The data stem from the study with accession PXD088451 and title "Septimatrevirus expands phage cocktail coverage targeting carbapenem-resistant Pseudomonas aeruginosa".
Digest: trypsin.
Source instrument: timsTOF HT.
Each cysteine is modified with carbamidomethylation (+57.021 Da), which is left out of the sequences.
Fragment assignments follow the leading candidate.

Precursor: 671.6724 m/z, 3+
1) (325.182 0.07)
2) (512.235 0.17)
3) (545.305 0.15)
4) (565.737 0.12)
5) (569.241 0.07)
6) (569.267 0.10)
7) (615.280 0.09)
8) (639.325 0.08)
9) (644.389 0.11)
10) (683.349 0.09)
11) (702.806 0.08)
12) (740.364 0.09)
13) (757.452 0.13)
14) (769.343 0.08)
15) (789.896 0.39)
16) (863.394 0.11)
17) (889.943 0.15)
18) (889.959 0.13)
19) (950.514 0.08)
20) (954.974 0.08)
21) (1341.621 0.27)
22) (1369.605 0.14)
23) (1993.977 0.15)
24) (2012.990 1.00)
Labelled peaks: {"y_5": 545.305, "y_13++": 740.364, "y_7": 757.452, "y_14++": 789.896, "y_16++": 889.959, "y_17-NH3++": 954.974}
Peptide: SFSIVDQNTNQLVAADLR with a sodium ion in place of a proton (+21.982 Da) (unlocalised)
Confidence: about even
Measured neutral mass: 2011.995 Da